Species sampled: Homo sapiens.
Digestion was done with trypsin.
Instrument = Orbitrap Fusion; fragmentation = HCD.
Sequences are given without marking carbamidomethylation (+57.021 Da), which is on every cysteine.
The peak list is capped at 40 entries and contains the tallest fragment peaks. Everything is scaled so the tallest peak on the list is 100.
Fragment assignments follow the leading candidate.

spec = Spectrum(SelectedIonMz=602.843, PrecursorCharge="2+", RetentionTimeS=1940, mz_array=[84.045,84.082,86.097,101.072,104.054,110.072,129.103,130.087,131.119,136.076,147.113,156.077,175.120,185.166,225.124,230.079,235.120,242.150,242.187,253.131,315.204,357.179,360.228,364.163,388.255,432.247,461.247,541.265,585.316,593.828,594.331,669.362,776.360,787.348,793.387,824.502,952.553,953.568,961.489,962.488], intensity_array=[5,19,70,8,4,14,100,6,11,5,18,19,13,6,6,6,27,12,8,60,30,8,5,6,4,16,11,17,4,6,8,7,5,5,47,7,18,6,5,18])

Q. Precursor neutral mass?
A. It comes to 1203.671 Da, via (m/z − 1.00728) × 2.

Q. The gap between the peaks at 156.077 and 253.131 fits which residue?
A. Subtraction gives 97.054, which matches the residue mass of proline (P) (97.053).

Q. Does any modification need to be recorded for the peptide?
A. None.

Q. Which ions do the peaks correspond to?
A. 156.077 [y1], 253.131 [y2], 793.387 [y7], 461.247 [y8^2], 824.502 [b8], 952.553 [b9], 235.120 [y2-H2O], 364.163 [y3-NH3], 776.360 [y7-NH3], 594.331 [precursor-NH3^2], 242.187 [int(IK)], 541.265 [int(PESVQ)], 84.045 [imm E-H2O], 84.082 [imm K-NH3], 86.097 [imm L/I], 101.072 [imm Q], 110.072 [imm H]

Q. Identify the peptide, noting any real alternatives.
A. LGIKPESVQPH [confident]